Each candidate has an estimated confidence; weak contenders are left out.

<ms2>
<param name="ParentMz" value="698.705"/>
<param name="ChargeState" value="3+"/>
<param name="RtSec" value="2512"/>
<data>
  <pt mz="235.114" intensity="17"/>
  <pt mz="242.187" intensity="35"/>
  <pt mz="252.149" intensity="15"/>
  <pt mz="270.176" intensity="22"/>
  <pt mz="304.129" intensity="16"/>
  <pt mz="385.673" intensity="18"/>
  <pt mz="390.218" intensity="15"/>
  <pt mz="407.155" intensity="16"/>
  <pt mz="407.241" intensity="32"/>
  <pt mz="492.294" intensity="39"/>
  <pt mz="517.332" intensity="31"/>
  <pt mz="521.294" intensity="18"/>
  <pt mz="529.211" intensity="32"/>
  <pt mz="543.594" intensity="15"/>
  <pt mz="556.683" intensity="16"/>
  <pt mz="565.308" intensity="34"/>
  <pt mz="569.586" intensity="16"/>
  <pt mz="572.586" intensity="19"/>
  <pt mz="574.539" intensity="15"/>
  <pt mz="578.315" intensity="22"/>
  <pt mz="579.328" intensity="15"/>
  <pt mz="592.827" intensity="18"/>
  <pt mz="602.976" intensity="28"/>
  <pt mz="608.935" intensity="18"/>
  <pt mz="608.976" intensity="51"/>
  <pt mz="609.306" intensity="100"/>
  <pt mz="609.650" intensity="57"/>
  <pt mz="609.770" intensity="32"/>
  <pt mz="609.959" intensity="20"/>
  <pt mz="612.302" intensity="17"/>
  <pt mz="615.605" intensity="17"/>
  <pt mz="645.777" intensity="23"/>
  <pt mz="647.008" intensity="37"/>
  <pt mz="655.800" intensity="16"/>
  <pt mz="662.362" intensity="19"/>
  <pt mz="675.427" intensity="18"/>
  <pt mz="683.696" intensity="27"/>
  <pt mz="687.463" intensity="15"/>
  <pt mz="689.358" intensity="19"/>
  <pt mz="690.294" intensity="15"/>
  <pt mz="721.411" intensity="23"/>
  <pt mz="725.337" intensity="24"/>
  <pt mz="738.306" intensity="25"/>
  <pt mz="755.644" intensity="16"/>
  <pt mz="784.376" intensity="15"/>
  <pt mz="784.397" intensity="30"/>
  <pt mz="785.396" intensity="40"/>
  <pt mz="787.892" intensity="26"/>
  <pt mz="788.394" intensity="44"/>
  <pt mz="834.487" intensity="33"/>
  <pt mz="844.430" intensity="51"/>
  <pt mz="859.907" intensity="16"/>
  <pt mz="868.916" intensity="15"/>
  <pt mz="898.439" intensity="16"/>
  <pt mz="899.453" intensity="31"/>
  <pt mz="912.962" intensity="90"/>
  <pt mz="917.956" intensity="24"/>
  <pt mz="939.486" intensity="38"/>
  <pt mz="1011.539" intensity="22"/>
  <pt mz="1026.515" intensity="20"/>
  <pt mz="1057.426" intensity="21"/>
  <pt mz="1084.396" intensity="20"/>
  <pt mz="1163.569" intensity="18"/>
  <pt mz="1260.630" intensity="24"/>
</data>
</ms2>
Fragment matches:
* 517.33 = y5+
* 939.49 = y9+
* 1026.52 = y10+
* 1163.57 = y11+
* 1260.63 = y12+
* 787.89 = y15++
* 844.43 = y16++
* 912.96 = y17++
* 608.98 = y17+++
* 407.24 = b3+
* 721.41 = b6+
* 834.49 = b7+
* 578.32 = b10++
* 917.96 = b17++
* 859.91 = b16-NH3++
* 242.19 = a2+
* 609.31 = y17+++ isotope
* 788.39 = y15++ isotope
Best hit: [Carbamidomethyl]-VIHLSNLPHSGYSDSAVLK
Estimated confidence: possible, 40%
Lower-ranked matches: VIH[Carbamidomethyl]LSNLPHSGYSDSAVLK (unlikely, 10%); something else (possible, 50%)
Localization is not certain.

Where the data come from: Taxon: Homo sapiens. Experimental condition: strain: FreeStyle 293-F; material: cells; treatment: glucagon (1-29); dose: 1 µM; time: 10 min. Cleavage enzyme: trypsin.